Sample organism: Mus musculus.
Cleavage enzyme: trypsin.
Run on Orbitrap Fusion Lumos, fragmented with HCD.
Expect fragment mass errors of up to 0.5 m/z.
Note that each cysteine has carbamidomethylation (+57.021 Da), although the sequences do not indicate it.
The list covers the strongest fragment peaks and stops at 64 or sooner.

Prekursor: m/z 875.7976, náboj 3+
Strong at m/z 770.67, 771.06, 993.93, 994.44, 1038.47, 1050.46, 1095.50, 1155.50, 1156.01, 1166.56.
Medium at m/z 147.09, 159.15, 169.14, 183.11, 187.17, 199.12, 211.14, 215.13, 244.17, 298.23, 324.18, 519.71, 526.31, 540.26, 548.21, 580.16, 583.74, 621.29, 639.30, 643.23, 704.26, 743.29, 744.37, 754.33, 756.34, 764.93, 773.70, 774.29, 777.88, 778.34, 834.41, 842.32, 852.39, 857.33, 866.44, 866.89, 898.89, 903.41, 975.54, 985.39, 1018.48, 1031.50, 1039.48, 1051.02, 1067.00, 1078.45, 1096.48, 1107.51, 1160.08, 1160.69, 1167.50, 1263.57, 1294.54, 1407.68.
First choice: VSEPLLW[Trp->Kynurenin]ELFLQAGPVVNTHM[Oxidation]PK - 0.90
Precursor mass error: +1.4 ppm; Bond coverage: 18 of 22; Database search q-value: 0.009; Species: Mus musculus; Measured neutral mass: 2624.371 Da
What each peak is:
- 1095.50: y10
- 1156.01: y20++
- 770.67: y20+++
- 993.93: y17++
- 1166.56: y11
- 1038.47: y9
- 1050.46: y18++
- 834.41: y15++
- 898.89: y16++
- 519.71: y9++
- 187.17: b2
- 1167.50: y11 13C
- 1294.54: y12
- 743.29: y6
- 842.32: y7
- 777.88: y14++
- 1107.51: y19++
- 169.14: b2-H2O
- 1407.68: y13
- 583.74: y11++
- 639.30: b6
- 548.21: y10++
- 244.17: y2
- 1039.48: y9 13C
- 1078.45: y10-NH3
- 1096.48: y10 13C
- 159.15: a2
- 526.31: b5
- 621.29: b6-H2O
- 704.26: y13++
- 147.09: y1
- 1263.57: y22++